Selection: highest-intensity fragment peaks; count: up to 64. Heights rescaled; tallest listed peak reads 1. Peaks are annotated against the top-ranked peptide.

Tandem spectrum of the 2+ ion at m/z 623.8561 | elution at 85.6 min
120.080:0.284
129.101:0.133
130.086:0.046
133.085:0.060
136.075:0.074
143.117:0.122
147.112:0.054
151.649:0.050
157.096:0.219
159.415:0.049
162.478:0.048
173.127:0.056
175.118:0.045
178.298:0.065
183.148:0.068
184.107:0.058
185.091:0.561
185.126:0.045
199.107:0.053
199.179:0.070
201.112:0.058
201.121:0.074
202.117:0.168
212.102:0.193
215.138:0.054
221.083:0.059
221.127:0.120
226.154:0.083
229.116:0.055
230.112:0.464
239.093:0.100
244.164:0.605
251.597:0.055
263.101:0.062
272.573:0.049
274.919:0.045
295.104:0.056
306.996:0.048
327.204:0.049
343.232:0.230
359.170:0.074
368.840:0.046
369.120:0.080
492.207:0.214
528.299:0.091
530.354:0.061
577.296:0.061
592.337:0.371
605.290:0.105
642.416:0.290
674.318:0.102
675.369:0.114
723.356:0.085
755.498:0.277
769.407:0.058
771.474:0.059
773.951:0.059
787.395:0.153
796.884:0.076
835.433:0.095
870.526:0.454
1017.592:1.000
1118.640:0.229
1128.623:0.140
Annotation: 120.080: imm. F, 129.101: y1-H2O, 130.086: y1-NH3, 147.112: y1, 173.127: int. IS-CO, 201.121: int. IS, 202.117: a2, 212.102: b2-H2O, 226.154: y2-H2O, 229.116: int. DI, 230.112: b2, 244.164: y2, 263.101: int. FD, 343.232: y3, 359.170: b3-H2O, 492.207: b4, 577.296: a5, 605.290: b5, 642.416: y6, 674.318: b6-H2O, 755.498: y7, 787.395: b7-H2O, 870.526: y8, 1017.592: y9, 1118.640: y10
First choice: (cam)-ATFDISLVVPK
Certainty: 85%
Also possible: nothing close
Calculated monoisotopic mass: 1245.6969 Da | Precursor error: +0.6 ppm | Intensity explained: 60% | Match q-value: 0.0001

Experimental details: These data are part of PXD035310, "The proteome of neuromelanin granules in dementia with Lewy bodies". Origin (species): Homo sapiens. Exploratory study of the proteome of neuromelanin granules and the surrounding substantia nigra tissue, isolated by laser microdissection from post-mortem brains of dementia with Lewy bodies cases and healthy controls. Global label-free data-dependent proteomics was validated by targeted parallel reaction monitoring. Proteins were digested with trypsin. The measurements used Orbitrap Fusion Lumos as the mass spectrometer and HCD for fragmentation.